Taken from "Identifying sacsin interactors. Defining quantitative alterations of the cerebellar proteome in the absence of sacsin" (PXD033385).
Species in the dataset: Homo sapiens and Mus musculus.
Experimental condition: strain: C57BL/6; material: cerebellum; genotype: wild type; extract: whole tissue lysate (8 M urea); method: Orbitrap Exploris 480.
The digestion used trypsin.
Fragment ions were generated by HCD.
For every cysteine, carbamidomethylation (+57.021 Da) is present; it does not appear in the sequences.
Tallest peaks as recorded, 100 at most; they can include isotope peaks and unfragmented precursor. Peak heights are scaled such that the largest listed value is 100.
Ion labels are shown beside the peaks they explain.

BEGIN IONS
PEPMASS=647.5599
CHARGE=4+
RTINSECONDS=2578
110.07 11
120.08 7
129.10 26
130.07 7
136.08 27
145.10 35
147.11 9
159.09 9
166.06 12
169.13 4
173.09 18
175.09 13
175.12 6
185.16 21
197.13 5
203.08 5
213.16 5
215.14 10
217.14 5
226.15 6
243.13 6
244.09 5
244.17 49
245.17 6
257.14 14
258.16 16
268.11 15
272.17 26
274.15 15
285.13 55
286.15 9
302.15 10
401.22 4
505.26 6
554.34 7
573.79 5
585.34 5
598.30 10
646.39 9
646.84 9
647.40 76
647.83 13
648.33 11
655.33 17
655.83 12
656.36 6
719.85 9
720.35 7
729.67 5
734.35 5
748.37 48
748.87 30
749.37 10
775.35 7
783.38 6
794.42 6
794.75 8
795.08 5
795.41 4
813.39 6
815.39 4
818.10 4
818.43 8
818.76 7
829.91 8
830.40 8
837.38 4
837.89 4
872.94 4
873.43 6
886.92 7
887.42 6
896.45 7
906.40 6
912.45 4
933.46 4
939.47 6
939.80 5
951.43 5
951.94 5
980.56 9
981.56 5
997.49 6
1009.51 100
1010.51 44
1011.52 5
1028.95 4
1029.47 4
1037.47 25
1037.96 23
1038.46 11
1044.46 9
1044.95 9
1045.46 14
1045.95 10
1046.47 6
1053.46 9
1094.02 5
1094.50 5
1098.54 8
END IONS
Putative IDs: no confident match